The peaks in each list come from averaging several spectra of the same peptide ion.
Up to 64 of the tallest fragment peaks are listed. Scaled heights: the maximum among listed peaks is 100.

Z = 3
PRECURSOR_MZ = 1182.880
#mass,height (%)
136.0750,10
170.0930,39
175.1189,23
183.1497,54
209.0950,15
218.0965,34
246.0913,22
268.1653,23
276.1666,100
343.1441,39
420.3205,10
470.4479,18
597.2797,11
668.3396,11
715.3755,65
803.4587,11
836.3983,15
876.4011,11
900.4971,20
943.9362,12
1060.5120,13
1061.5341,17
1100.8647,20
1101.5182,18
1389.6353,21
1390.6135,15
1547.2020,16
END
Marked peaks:
276.17  y2
715.38  y6
343.14  b3
218.10  a2
175.12  y1
268.17  internal-PIG
246.09  b2
900.50  y8
1060.51  y9
Proposed sequence: NMPIGSGLGSSAC[Carbamidomethyl]SVVAALMAMN[Deamidated]EHC[Carbamidomethyl]GKPLNDTR 40% or N[Deamidated]MPIGSGLGSSAC[Carbamidomethyl]SVVAALMAMNEHC[Carbamidomethyl]GKPLNDTR 20% or something else 40%
These differ only in where the modification sits.

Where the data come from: Origin (species): Escherichia coli. Fragmented by HCD.